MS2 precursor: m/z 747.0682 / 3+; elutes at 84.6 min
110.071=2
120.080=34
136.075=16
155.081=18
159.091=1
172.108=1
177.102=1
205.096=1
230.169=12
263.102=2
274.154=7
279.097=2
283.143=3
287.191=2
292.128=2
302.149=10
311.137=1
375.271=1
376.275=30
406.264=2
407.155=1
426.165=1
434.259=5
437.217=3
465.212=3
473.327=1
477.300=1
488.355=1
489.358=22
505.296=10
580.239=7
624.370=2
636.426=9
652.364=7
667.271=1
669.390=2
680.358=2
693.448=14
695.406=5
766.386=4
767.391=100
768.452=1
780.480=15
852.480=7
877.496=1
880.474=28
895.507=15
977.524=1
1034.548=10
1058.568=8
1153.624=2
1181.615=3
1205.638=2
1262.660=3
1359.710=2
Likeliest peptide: [+229.1629]-GFAFDIPGFYDSGFLK[+229.1629], probability 0.99
Molecular formula: C104[13C]8H157N19[15N]2O27
Calculated mass: 2238.1767 Da
Precursor error: +2.7 ppm
Explained intensity: 93%
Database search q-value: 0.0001
Protein: Ribosyldihydronicotinamide dehydrogenase [quinone] (Nqo2, Q9JI75)
Protein's organism: Mus musculus
Measured neutral mass: 2238.183 Da
Peak identities: 376.275 (y1), 489.358 (y2), 636.426 (y3), 693.448 (y4), 780.480 (y5), 895.507 (y6), 1058.568 (y7), 1205.638 (y8), 1262.660 (y9), 1359.710 (y10), 680.358 (y10++), 287.191 (b1), 434.259 (b2), 505.296 (b3), 652.364 (b4), 767.391 (b5), 880.474 (b6), 977.524 (b7), 1034.548 (b8), 1181.615 (b9), 877.496 (y6-H2O), 406.264 (a2), 477.300 (a3), 624.370 (a4), 852.480 (a6), 1153.624 (a9), 155.081 (internal-PG), 177.102 (internal-GF-CO), 205.096 (internal-GF), 263.102 (internal-FD), 279.097 (internal-YD), 283.143 (internal-FY-CO), 292.128 (internal-SGF), 302.149 (internal-PGF), 311.137 (internal-FY), 407.155 (internal-DSGF), 426.165 (internal-FYD), 465.212 (internal-PGFY), 580.239 (internal-PGFYD), 667.271 (internal-PGFYDS), 120.080 (immonium F), 136.075 (immonium Y), 230.169 (tag ion)

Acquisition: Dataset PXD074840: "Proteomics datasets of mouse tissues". Organism of origin: Mus musculus. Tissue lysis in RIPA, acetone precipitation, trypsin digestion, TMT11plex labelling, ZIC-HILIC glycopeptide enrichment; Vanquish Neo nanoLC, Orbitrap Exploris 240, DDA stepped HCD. Sample conditions: strain: C57BL/6N; sex: male and female mixed in TMT set. Digestion of the proteins employed trypsin. The measurements used Orbitrap Exploris 240 as the mass spectrometer and HCD for fragmentation.